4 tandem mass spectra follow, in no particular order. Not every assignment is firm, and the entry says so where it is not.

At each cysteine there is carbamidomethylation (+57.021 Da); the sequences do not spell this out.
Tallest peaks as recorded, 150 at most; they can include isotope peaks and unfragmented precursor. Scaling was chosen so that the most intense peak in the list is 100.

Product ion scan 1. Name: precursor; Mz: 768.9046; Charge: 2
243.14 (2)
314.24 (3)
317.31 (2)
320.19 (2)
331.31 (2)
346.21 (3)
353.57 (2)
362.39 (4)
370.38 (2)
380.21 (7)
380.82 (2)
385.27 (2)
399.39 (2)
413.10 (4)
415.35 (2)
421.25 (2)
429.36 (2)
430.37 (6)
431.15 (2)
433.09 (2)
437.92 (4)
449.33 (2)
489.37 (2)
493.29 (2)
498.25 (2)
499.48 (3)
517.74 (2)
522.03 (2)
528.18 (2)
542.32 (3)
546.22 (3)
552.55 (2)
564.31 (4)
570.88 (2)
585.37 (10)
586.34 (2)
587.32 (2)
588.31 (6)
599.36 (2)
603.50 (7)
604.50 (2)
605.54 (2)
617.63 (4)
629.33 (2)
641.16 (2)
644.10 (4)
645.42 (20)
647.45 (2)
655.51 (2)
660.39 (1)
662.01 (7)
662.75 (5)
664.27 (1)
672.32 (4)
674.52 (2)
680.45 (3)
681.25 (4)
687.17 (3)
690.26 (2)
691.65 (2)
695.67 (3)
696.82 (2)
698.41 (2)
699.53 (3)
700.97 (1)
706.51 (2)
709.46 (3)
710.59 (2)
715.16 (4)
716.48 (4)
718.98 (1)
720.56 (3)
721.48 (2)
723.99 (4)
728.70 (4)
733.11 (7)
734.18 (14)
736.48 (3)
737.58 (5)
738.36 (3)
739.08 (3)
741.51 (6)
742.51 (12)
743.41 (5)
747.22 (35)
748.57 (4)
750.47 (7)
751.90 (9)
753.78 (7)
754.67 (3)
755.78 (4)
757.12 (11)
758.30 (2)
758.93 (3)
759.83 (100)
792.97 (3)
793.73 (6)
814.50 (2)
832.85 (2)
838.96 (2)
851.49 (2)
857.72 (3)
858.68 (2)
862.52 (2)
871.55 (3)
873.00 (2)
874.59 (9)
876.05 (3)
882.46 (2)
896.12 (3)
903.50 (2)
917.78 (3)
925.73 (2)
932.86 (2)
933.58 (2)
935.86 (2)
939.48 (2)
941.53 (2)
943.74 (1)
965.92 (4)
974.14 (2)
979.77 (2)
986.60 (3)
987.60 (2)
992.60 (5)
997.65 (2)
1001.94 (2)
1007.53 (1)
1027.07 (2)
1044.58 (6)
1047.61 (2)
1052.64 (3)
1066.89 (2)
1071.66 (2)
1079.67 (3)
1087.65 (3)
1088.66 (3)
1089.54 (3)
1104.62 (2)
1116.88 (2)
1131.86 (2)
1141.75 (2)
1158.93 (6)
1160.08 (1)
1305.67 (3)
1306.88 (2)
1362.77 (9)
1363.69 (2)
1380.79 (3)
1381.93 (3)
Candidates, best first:
- TLFATEDSLEVRR (confidence 90%)
- (+42.01)-IKVS(+79.97)GLGDKVDVGK (confidence 5%)
More than one sequence is compatible with the scan.
Calculated mass: 1535.7944 Da
Precursor error: +0.2 ppm
Intensity explained: 31%
Bond coverage: 6 of 12
Neutral mass: 1535.795 Da
Order not fixed by the main ion series: T1-F3, T5-E6, D7-E10
Interpreted peaks (best match): 759.83 [precursor-H2O++], 645.42 [b6-H2O], 742.51 [y6-NH3], 1362.77 [b12], 874.59 [y7], 430.37 [y3], 741.51 [y6-H2O], 743.41 [y6-NH3 isotope], 362.39 [b3], 1087.65 [y9-NH3], 314.24 [y2-NH3], 1305.67 [y11-NH3], 986.60 [y8-NH3], 1363.69 [b12 isotope], 655.51 [y5-NH3], 1104.62 [y9], 331.31 [y2], 987.60 [y8-NH3 isotope]

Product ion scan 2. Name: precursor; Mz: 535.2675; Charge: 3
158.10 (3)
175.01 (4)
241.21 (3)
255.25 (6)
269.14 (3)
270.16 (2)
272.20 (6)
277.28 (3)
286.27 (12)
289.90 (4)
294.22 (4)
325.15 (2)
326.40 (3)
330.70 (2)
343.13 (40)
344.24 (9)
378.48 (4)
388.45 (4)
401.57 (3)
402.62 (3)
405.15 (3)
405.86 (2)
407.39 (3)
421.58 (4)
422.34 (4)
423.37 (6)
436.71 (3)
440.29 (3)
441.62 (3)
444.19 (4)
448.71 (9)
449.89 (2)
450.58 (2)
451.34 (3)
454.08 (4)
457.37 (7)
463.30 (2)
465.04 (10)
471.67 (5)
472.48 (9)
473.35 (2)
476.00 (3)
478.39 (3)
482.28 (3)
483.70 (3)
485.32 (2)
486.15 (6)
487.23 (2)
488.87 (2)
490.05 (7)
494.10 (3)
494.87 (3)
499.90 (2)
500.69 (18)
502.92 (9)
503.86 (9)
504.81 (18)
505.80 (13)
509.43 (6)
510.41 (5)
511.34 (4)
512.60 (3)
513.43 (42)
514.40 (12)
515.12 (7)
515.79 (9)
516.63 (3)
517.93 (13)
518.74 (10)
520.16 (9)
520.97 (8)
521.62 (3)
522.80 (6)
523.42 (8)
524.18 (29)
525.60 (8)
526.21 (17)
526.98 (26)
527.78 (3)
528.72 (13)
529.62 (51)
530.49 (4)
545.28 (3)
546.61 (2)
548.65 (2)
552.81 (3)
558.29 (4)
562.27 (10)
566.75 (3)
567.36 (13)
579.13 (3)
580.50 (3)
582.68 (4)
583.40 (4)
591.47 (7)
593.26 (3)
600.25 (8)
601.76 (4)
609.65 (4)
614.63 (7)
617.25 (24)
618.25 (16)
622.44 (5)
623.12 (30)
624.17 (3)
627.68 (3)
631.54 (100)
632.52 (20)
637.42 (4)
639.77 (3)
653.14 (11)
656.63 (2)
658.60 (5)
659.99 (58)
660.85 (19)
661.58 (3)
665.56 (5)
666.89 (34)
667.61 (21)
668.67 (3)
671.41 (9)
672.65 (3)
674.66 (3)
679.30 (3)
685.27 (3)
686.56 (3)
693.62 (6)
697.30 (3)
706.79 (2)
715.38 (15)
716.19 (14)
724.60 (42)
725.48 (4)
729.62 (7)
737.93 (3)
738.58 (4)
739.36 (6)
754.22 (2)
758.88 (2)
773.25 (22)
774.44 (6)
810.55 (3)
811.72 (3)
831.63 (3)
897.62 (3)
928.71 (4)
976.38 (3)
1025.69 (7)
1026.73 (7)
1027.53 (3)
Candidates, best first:
- REHRPPCAQEAPR (confidence 99%)
Calculated mass: 1602.7797 Da
Precursor error: +0.6 ppm
Intensity explained: 38%
Bond coverage: 10 of 12
Taxon: Mus musculus
Neutral mass: 1602.781 Da
Order not fixed by the main ion series: H3-R4, P12-R13
Interpreted peaks: 631.54 [b10++], 659.99 [y11++], 529.62 [precursor-H2O+++], 513.43 [y9++], 724.60 [y12++], 343.13 [y3], 666.89 [b11++], 773.25 [b6], 715.38 [b12++ or y12-H2O++], 286.27 [b2], 562.27 [b4-NH3], 465.04 [y8++], 472.48 [y4], 671.41 [y6], 502.92 [b8++], 600.25 [y5], 272.20 [y2], 774.44 [b6 isotope], 473.35 [y4 isotope]

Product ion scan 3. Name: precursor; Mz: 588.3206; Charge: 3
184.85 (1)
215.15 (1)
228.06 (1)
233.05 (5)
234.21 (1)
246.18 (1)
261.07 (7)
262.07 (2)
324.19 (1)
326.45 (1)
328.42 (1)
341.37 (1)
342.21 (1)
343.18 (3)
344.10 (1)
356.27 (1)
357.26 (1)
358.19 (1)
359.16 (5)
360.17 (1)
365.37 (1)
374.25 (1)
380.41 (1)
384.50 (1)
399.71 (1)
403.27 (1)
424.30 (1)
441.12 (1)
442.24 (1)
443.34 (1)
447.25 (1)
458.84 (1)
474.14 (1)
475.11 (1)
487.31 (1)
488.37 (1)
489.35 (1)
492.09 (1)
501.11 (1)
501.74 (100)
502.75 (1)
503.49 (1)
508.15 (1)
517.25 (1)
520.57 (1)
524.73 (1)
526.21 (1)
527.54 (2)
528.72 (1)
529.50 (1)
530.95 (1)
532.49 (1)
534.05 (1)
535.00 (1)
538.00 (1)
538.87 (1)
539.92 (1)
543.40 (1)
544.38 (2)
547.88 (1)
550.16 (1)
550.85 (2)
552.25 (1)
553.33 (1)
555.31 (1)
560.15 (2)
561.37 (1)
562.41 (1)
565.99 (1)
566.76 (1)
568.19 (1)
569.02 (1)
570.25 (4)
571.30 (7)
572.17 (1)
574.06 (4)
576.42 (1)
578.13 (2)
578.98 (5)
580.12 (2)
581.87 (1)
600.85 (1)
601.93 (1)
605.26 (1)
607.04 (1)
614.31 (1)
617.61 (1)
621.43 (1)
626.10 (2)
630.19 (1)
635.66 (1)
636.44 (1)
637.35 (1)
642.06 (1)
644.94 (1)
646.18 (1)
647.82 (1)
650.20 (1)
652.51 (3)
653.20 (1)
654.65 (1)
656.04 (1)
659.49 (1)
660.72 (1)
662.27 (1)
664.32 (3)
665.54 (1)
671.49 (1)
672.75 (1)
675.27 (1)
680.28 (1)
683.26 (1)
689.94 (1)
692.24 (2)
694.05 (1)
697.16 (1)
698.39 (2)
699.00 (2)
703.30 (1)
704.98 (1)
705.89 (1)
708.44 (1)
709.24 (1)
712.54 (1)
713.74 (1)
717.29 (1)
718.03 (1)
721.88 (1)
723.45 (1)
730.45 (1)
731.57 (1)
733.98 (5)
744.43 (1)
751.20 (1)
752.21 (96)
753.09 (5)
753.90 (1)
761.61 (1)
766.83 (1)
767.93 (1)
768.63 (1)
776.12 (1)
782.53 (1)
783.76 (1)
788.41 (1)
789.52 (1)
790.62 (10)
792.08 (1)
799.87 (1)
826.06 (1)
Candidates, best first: unknown
Neutral mass: 1761.940 Da

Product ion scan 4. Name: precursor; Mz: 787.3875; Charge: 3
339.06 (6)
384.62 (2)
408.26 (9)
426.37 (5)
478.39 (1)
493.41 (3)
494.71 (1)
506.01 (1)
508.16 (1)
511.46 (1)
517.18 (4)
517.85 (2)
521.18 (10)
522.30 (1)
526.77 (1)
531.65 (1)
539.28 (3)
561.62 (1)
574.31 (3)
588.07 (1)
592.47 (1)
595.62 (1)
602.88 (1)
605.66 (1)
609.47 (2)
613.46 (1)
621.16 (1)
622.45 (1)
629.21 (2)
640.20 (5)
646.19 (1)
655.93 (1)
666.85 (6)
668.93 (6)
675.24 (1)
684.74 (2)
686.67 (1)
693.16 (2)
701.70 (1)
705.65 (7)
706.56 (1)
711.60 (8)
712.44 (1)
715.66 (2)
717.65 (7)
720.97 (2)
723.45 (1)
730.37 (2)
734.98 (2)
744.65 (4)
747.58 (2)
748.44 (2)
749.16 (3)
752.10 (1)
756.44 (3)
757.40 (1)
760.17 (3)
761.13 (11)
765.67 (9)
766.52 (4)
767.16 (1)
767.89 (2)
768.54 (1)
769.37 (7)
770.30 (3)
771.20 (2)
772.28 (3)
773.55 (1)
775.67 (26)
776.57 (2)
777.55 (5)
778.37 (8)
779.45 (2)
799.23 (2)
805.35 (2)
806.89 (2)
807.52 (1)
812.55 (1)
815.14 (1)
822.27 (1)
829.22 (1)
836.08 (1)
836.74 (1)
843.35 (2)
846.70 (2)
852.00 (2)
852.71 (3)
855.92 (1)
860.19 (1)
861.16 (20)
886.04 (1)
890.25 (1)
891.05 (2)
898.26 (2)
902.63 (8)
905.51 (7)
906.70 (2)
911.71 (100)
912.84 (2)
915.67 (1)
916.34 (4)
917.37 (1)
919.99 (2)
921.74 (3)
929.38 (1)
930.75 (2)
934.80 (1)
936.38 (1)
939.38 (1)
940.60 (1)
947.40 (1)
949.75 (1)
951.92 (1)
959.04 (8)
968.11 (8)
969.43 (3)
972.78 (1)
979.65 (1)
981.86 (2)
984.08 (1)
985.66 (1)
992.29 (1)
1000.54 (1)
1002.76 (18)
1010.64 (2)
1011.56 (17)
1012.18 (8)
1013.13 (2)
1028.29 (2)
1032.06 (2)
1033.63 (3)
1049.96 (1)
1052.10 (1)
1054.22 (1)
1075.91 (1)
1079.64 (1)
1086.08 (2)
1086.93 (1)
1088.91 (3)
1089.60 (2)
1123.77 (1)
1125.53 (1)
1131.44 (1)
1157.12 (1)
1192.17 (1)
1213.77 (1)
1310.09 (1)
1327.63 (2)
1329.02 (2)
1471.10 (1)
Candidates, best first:
- (-17.03)-QVQSLTCEVDALKGTNESLER (confidence 99%)
Calculated mass: 2359.1326 Da
Precursor error: +3.4 ppm
Intensity explained: 46%
Bond coverage: 7 of 20
Taxon: Mus musculus
Neutral mass: 2359.141 Da
Order not fixed by the main ion series: Q1-Q3, C7-V9, D10-L12, G14-R21
Interpreted peaks: 911.71 [y16++], 861.16 [y15++], 1002.76 [y18-H2O++], 1011.56 [y18++], 521.18 [b5-H2O or y14+++], 408.26 [b4-H2O], 959.04 [y17-H2O++], 902.63 [y16-H2O++], 711.60 [y19-H2O+++], 968.11 [y17++], 905.51 [y8], 666.85 [y12++], 339.06 [b3], 426.37 [b4], 640.20 [b6], 539.28 [b5], 1033.63 [y9], 1327.63 [b12], 919.99 [b17-H2O++], 906.70 [y8 isotope]

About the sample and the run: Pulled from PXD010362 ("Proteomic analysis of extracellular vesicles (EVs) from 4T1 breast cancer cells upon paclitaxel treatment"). The specimen is from Mus musculus. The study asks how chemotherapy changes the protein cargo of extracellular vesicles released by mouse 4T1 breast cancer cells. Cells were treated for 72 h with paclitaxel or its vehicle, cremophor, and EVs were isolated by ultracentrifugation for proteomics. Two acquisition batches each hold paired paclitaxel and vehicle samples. The data come from LTQ Orbitrap Elite. Fragments were measured at unit resolution, so match them within 0.5 m/z.